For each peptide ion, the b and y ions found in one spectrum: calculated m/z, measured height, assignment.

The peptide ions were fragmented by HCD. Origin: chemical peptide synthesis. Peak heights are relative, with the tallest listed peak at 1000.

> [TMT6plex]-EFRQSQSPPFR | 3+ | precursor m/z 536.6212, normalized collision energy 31
175.12: 750 "y1"
258.65: 167 "y4^2+"
331.69: 333 "b3^2+"
359.21: 250 "b1"
395.72: 83 "b4^2+"
419.24: 83 "y3"
503.27: 250 "b6^2+"
506.28: 83 "b2"
516.29: 583 "y4"
546.79: 1000 "b7^2+"
595.31: 167 "b8^2+"
603.32: 417 "y5"
625.33: 583 "y10^2+"
643.84: 167 "b9^2+"
717.37: 833 "b10^2+"
731.38: 167 "y6"
818.42: 167 "y7"
946.47: 167 "y8"

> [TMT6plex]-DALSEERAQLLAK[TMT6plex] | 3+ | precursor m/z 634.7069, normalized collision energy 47
345.20: 1000 "b1"
376.28: 700 "y1"
416.23: 790 "b2"
447.31: 910 "y2"
514.84: 120 "y7^2+"
515.77: 120 "b7^2+"
529.32: 710 "b3"
551.29: 30 "b8^2+"
560.40: 560 "y3"
579.36: 110 "y8^2+"
615.32: 190 "b9^2+"
616.35: 600 "b4"
671.86: 90 "b10^2+"
673.48: 300 "y4"
687.40: 60 "y10^2+"
728.40: 110 "b11^2+"
745.39: 480 "b5"
779.46: 110 "y12^2+"
801.54: 80 "y5"
872.58: 130 "y6"
874.44: 230 "b6"
1101.57: 50 "b8"

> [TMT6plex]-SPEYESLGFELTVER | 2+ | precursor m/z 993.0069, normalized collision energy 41
175.12: 890 "y1"
304.16: 120 "y2"
317.20: 1000 "b1"
403.23: 70 "y3"
504.28: 70 "y4"
543.30: 490 "b3"
617.36: 410 "y5"
706.36: 280 "b4"
746.40: 50 "y6"
835.40: 400 "b5"
893.47: 70 "y7"
922.44: 410 "b6"
950.49: 350 "y8"
1035.52: 170 "b7"
1063.58: 130 "y9"
1092.54: 310 "b8"
1150.61: 520 "y10"
1239.61: 120 "b9"
1279.65: 180 "y11"
1368.65: 170 "b10"
1442.72: 230 "y12"
1571.76: 50 "y13"
1668.81: 390 "y14"

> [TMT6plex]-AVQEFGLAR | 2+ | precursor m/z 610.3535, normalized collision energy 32
175.12: 780 "y1"
246.16: 40 "y2"
301.21: 340 "b1"
400.28: 310 "b2"
416.26: 90 "y4"
528.33: 250 "b3"
563.33: 500 "y5"
657.38: 740 "b4"
692.37: 160 "y6"
804.45: 260 "b5"
820.43: 360 "y7"
861.47: 1000 "b6"
919.50: 530 "y8"
974.55: 550 "b7"
1045.59: 500 "b8"

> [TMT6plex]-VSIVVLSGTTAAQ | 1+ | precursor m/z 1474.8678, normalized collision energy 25
529.35: 160 "b3"
628.42: 600 "b4"
727.49: 880 "b5"
748.38: 70 "y8"
840.58: 1000 "b6"
927.61: 720 "b7"
984.63: 160 "b8"
1085.68: 420 "b9"
1186.72: 310 "b10"
1257.76: 480 "b11"
1328.80: 920 "b12"

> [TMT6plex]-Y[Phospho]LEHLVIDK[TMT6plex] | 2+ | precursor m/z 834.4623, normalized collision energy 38
376.28: 1000 "y1"
426.70: 30 "b4^2+"
473.20: 300 "b1"
477.30: 30 "y6^2+"
491.30: 240 "y2"
586.28: 120 "b2"
604.39: 300 "y3"
703.46: 270 "y4"
715.33: 350 "b3"
816.54: 210 "y5"
852.39: 340 "b4"
953.60: 180 "y6"
965.47: 230 "b5"
1064.54: 180 "b6"
1082.64: 70 "y7"
1177.62: 70 "b7"
1195.72: 70 "y8"
1292.65: 160 "b8"

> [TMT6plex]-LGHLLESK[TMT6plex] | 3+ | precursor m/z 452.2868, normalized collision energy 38
269.17: 620 "b3^2+"
325.71: 160 "b4^2+"
343.25: 80 "b1"
376.28: 170 "y1"
382.26: 20 "b5^2+"
400.28: 450 "b2"
446.78: 10 "b6^2+"
463.31: 480 "y2"
537.33: 1000 "b3"
592.35: 550 "y3"
650.42: 100 "b4"
705.43: 270 "y4"
818.52: 20 "y5"

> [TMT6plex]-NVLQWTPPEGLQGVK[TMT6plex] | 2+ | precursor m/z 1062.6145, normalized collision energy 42
344.21: 1000 "b1"
376.28: 410 "y1"
443.28: 850 "b2"
475.34: 90 "y2"
532.37: 290 "y3"
556.37: 590 "b3"
577.34: 20 "y9^2+"
660.42: 130 "y4"
684.42: 620 "b4"
773.51: 40 "y5"
830.53: 100 "y6"
870.50: 80 "b5"
959.57: 30 "y7"
971.55: 40 "b6"
1056.63: 90 "y8"
1153.68: 140 "y9"
1254.73: 20 "y10"

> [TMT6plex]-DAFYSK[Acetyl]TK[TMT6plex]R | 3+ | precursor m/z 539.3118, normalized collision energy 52
175.12: 610 "y1"
266.69: 30 "y2^2+"
345.20: 1000 "b1"
416.23: 890 "b2"
527.32: 20 "y6^2+"
563.30: 480 "b3"
633.42: 10 "y3"
636.37: 10 "y8^2+"
726.37: 90 "b4"
813.40: 50 "b5"
890.56: 20 "y5"
1053.63: 10 "y6"

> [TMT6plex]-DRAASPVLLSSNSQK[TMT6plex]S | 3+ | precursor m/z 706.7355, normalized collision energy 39
106.05: 55 "y1"
251.15: 187 "b2^2+"
286.67: 22 "b3^2+"
322.19: 55 "b4^2+"
345.20: 352 "b1"
365.71: 154 "b5^2+"
414.23: 374 "b6^2+"
463.31: 396 "y2"
463.77: 1000 "b7^2+"
501.30: 88 "b2"
520.31: 978 "b8^2+"
576.85: 286 "b9^2+"
591.37: 220 "y3"
620.37: 154 "b10^2+"
643.37: 77 "b4"
678.40: 319 "y4"
720.90: 33 "b12^2+"
730.40: 99 "b5"
792.44: 165 "y5"
827.46: 66 "b6"
879.47: 231 "y6"
926.53: 341 "b7"
966.51: 308 "y7"
1039.61: 198 "b8"
1079.59: 77 "y8"
1152.69: 33 "b9"